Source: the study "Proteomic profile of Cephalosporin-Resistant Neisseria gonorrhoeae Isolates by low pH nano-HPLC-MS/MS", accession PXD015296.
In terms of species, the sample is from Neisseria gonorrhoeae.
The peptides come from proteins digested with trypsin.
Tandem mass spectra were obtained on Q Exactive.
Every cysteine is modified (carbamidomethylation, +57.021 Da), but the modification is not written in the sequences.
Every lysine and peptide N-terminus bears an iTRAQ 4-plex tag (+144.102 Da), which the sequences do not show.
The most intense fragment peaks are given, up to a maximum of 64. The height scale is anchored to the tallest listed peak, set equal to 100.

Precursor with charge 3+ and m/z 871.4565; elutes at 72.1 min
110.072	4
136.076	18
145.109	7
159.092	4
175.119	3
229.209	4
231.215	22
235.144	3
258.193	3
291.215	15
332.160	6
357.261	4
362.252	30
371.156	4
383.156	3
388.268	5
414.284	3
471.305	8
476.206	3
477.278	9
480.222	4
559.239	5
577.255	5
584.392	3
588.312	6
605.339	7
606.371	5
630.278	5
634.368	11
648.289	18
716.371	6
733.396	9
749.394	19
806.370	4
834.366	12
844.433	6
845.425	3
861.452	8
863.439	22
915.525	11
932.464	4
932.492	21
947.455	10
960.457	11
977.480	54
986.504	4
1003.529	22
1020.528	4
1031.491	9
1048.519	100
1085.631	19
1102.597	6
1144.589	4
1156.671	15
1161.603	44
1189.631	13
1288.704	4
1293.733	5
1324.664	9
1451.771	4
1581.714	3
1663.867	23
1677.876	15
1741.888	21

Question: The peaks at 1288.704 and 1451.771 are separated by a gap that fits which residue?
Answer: Gap: 163.067 | Match: tyrosine (Y) | Residue mass: 163.063

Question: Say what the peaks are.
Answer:
  1048.519 b9
  977.480 b8
  1161.603 b10
  362.252 y2
  863.439 b7
  1003.529 y8
  932.492 y7
  749.394 b6
  136.076 Y immonium
  291.215 y1
  1189.631 y10
  634.368 b5
  960.457 b8-NH3
  1031.491 b9-NH3
  1324.664 b11
  733.396 y5
  477.278 y3
  471.305 b4
  861.452 y6
  145.109 tag ion
  605.339 y4
  1102.597 y9
  588.312 y4-NH3
  716.371 y5-NH3
  844.433 y6-NH3
  606.371 a5
  1288.704 y11
  1020.528 a9
  357.261 b2
  986.504 y8-NH3
  1451.771 y12
  258.193 b1
  414.284 b3
  845.425 b7-H2O

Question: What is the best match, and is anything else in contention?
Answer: LVGGYDNNALYVSVAAQQQDAK (0.99)
Looks chimeric with: GCNTAWIPGTDHAGIATQIVVER/3 at m/z 870.78, with y1 175.119, b3 476.206, b4 577.255, b5 648.289, b6 834.366, y8 915.525, b7 947.455, y10 1085.631, y11 1156.671, y12 1293.733, y16 1663.867